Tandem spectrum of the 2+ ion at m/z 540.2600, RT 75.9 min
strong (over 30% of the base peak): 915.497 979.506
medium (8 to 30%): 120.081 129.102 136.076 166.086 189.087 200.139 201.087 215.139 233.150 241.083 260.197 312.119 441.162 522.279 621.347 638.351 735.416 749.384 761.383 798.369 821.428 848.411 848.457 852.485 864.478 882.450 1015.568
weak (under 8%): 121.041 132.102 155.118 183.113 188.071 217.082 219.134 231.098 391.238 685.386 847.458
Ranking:
1. EEAEVMMKL	secure, 99%
Elemental formula: C45H78N10O16S2; Error: +1.5 ppm; Backbone bonds with an ion: 6 of 8; Source protein: Tyrosine-protein kinase ITK/TSK (ITK, Q08881); Protein positions: 405-413; Organism: Homo sapiens; Residues the ladder does not order: A3-E4
Peak assignments: 621.347 = y5, 821.428 = y7, 522.279 = y4, 260.197 = y2, 441.162 = b4-H2O, 241.083 = b2-H2O, 312.119 = b3-H2O, 391.238 = y3, 132.102 = y1, 231.098 = a2

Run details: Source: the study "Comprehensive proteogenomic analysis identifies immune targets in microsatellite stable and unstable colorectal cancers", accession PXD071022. Biological source: Homo sapiens. The sample: material: primary tumor tissue (colon); clinical group: colorectal signet ring cell carcinoma; extract: HLA class I peptides (W6/32 immunoprecipitation). Protease treatment was omitted before the peptides were measured. The spectra were recorded on Orbitrap Ascend.